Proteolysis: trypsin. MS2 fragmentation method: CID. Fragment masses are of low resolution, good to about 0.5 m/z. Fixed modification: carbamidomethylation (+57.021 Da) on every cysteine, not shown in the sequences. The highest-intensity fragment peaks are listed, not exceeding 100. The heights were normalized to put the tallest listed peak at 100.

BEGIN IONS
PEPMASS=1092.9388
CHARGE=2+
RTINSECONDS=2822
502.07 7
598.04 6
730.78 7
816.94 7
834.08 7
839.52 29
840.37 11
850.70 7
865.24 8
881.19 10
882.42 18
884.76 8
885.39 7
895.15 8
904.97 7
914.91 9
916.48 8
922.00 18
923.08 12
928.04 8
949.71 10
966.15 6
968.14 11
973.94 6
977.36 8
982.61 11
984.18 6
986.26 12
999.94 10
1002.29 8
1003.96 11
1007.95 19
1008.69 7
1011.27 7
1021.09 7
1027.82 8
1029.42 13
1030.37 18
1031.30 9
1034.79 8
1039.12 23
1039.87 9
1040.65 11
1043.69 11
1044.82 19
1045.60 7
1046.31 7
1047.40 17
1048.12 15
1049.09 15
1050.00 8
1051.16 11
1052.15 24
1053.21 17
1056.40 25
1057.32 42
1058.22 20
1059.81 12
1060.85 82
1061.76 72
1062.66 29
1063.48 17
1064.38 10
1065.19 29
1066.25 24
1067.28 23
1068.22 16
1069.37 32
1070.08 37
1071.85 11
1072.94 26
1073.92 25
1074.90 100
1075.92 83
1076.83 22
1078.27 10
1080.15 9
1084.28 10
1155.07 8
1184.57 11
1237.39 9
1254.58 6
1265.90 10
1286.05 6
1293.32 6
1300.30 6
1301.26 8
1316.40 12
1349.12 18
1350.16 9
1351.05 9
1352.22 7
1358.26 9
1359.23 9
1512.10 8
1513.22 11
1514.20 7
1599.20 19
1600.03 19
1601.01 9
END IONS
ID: GIGDGSVSYGM[+15.9949]DDSDDIYM[+15.9949]R (0.90)
Molecular formula: C88H133N23O38S2
Explained intensity: 8%
Backbone bonds with an ion: 6 of 19
Residues the ladder does not order: G1-V7, G10-D12, S14-D16, I17-R20
Annotation:
m/z 598.04: y4
m/z 914.91: y7
m/z 1030.37: y8
m/z 1031.30: y8 M+1
m/z 1155.07: b12
m/z 1349.12: y11
m/z 1350.16: y11 M+1
m/z 1512.10: y12
m/z 1599.20: y13
m/z 1600.03: y13 M+1